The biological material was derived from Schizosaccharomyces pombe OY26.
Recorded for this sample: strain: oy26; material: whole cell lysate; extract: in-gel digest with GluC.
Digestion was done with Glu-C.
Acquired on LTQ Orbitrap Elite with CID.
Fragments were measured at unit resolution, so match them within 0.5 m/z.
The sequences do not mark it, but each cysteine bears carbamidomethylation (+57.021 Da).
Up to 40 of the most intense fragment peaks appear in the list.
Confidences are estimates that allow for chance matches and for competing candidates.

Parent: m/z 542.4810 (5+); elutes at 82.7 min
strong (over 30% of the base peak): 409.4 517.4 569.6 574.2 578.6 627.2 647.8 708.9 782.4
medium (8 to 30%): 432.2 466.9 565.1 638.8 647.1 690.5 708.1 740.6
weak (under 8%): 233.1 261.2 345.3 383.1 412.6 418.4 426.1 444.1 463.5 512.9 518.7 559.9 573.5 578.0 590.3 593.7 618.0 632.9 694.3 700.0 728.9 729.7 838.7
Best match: GMKFDRGYISPYFITDVKSQKVE, 90%
Precursor mass error: +0.2 ppm | Matched intensity: 43% | Cleavages seen: 6 of 22 | Residues whose order the peaks leave open: G1-S10, F13-I14, T15-D16, V17-K18, S19-E23
Annotation: y(5) = 590.3; y(7)(2+) = 409.4; y(9)(2+) = 517.4; y(11)(2+) = 647.8; y(11)(3+) = 432.2; y(12)(2+) = 728.9; b(10)(2+) = 578.6; b(11)(2+) = 627.2; b(12)(2+) = 708.1; b(14)(2+) = 838.7; y(11)-NH3(2+) or y(11)-H2O(2+) = 638.8